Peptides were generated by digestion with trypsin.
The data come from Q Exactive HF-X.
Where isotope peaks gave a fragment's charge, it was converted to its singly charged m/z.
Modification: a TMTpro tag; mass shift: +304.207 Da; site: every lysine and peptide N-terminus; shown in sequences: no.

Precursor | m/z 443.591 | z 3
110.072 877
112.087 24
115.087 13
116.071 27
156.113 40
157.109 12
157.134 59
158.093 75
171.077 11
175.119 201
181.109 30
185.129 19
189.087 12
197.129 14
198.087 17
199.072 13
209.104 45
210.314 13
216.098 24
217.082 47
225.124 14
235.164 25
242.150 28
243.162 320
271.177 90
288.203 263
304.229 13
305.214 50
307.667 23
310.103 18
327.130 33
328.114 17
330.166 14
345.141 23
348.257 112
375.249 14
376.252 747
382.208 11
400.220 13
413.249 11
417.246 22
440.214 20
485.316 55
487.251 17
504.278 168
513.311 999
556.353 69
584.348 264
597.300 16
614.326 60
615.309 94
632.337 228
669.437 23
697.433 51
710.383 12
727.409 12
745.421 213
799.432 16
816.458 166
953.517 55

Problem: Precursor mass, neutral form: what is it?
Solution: In daltons, 1327.751, from (m/z − 1.00728) × 3.

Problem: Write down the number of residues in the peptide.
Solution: Peptide length = 9 residues.

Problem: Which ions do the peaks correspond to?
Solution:
y_1 175.119
y_2 288.203
y_3 417.246
y_4 504.278
y_5 632.337
y_6 745.421
y_7 816.458
y_8 953.517
b_1 376.252
b_2 513.311
b_3 584.348
b_4 697.433
b_5 2+ 413.249
y_1-H2O 157.109
y_1-NH3 158.093
y_2-NH3 271.177
y_3-NH3 400.220
y_4-NH3 487.251
y_5-H2O 614.326
y_5-NH3 615.309
y_5-H2O 2+ 307.667
y_6-H2O 727.409
y_7-NH3 799.432
a_1 348.257
a_2 485.316
a_3 556.353
a_4 669.437
AL-CO internal 157.134
HA-CO internal 181.109
AL internal 185.129
SE-CO internal 189.087
QS-H2O internal 198.087
SE-H2O internal 199.072
HA internal 209.104
QS internal 216.098
SE internal 217.082
LQ internal 242.150
QSE-H2O internal 327.130
SEL internal 330.166
QSE internal 345.141
imm(H) 110.072
imm(R-NH3) 112.087
intact tag 305.214

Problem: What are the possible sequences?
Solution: AHALQSELR, 99%